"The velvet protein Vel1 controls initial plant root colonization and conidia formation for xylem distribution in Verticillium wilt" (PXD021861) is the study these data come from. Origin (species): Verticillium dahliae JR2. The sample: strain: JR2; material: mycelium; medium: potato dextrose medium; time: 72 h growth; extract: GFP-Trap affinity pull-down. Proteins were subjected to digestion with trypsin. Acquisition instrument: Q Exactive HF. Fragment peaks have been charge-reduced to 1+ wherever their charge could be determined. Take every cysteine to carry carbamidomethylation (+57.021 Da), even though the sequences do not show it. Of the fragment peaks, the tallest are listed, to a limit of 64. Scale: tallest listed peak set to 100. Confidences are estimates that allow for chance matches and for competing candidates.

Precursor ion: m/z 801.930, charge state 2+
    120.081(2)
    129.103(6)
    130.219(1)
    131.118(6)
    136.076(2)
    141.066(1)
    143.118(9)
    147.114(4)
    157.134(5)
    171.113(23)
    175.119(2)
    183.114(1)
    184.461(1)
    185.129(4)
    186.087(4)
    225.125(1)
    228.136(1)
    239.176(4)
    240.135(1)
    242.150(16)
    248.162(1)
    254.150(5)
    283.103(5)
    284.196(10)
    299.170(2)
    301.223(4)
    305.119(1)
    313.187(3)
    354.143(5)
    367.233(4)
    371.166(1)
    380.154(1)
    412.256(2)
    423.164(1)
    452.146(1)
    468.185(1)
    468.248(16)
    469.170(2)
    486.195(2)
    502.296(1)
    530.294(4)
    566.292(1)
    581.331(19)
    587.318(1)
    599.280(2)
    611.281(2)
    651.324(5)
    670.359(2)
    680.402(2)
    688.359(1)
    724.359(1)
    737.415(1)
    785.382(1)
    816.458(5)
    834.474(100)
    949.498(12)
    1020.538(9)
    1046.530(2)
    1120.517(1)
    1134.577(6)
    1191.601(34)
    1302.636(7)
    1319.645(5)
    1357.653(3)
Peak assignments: 147.114: y1 +K | 248.162: y2 +T | 468.248: y4 +YG | 581.331: y5 +L | 680.402: y6 +V | 737.415: y7 +G | 834.474: y8 +P | 949.498: y9 +D | 1020.538: y10 +A | 1134.577: y11 +N | 1191.601: y12 +G | 1319.645: y13 +Q | 171.113: b2 +VA | 284.196: b3 +L | 412.256: b4 +Q | 129.103: y1-H2O | 816.458: y8-H2O | 1302.636: y13-NH3 | 651.324: y13-H2O++ | 566.292: b6-NH3 | 143.118: a2 | 157.134: internal AL-CO | 185.129: internal AL | 186.087: internal QG | 242.150: internal LQ | 254.150: internal PGV | 299.170: internal LQG | 313.187: internal ALQ | 367.233: internal PGVL | 371.166: internal QGNA | 530.294: internal PGVLY | 587.318: internal PGVLYG | 136.076: imm. Y
Suggested sequence: VALQGNADPGVLYGTK (0.99)
PTMs: none; Calculated mass: 1601.8413 Da; Explained intensity: 84%; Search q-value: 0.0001; Precursor neutral mass: 1601.845 Da